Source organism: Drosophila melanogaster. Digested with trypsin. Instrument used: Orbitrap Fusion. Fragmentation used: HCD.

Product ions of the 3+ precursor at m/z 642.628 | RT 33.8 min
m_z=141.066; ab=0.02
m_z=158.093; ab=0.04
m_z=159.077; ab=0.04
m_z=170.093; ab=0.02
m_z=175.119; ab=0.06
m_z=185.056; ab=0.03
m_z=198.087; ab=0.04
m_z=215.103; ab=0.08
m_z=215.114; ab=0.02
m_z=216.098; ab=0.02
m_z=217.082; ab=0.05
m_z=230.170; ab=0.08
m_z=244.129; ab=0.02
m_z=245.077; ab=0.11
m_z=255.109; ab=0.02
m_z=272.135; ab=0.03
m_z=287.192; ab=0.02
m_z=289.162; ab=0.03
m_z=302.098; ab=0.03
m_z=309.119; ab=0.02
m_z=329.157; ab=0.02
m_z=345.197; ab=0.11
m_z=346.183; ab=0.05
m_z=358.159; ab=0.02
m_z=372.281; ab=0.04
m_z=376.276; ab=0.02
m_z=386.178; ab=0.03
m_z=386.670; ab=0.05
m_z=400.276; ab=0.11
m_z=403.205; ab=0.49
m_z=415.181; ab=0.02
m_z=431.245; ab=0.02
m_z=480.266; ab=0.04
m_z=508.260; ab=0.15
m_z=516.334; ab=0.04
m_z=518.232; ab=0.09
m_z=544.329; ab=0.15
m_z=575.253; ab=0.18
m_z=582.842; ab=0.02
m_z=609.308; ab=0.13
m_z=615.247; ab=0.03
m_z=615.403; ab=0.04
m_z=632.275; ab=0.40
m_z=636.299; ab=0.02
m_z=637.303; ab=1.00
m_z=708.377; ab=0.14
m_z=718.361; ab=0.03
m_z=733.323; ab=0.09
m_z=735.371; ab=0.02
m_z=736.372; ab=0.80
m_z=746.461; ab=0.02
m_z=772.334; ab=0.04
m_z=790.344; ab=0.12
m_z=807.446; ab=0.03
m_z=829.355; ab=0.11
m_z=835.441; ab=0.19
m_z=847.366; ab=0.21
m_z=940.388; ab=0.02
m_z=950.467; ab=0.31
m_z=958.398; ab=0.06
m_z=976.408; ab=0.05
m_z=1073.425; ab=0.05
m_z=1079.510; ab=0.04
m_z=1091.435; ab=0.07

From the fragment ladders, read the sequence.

Converting the precursor at m/z 642.628 (3+) to neutral mass gives 1924.862 Da.

Here is the y series, read from the C-terminus and starting from water plus a proton (19.018):
y1 175.119: +156.101 = R
y? 289.162: +114.043 = perhaps N, or G + G
y? 346.183: +57.021 = G
y? 403.205: +57.022 = G
y? 518.232: +115.027 = D
y? 575.253: +57.021 = G
y? 632.275: +57.022 = G
y? 733.323: +101.048 = T
y? 790.344: +57.021 = G
y? 847.366: +57.022 = G
y? 976.408: +129.042 = E
y? 1091.435: +115.027 = D
Spacing between the final y ion and MH+: 834.43 = an open gap

For the b series, read from the N-terminus and start from a proton (1.007):
b1 345.197: +344.190 = D with the terminal +229.16
b2 508.260: +163.063 = Y
b3 637.303: +129.043 = E
b4 736.372: +99.069 = V
b5 835.441: +99.069 = V
b6 950.467: +115.026 = D
b7 1079.510: +129.043 = E

What the steps support is [+229.1629]-DYEVVDEGGTGGDGG(114.043 Da)R; they leave the rest open.

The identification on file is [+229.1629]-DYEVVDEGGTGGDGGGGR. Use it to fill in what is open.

GG weighs 114.043, for the gap of 114.043.
Calculated mass 1924.860 Da; observed 1924.862 Da.

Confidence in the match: near certain
Annotated peaks: b3 at 637.303; b4 at 736.372; y5 at 403.205; y8 at 632.275; b6 at 950.467; y11 at 847.366; b5 at 835.441; y7 at 575.253; b2 at 508.260; a4 at 708.377; a3 at 609.308; y10 at 790.344; DE internal at 245.077; b1 at 345.197; y11-H2O at 829.355; y9 at 733.323; y6 at 518.232; tag ion at 230.170; VD internal at 215.103; y13 at 1091.435; y12-H2O at 958.398; y1 at 175.119; DE-CO internal at 217.082; y12 at 976.408; y13-H2O at 1073.425; y10-H2O++ at 386.670; y4 at 346.183; y1-NH3 at 158.093; a2 at 480.266; y10-H2O at 772.334; GGT-H2O internal at 198.087; b7 at 1079.510; GT internal at 159.077; b4-H2O at 718.361; y5-NH3 at 386.178; a5 at 807.446; DEG internal at 302.098; y3-NH3 at 272.135; y3 at 289.162; y8-NH3 at 615.247; GGT internal at 216.098; GT-H2O internal at 141.066; y2-NH3 at 215.114; y9-H2O++ at 358.159; y4-NH3 at 329.157; y11-H2O++ at 415.181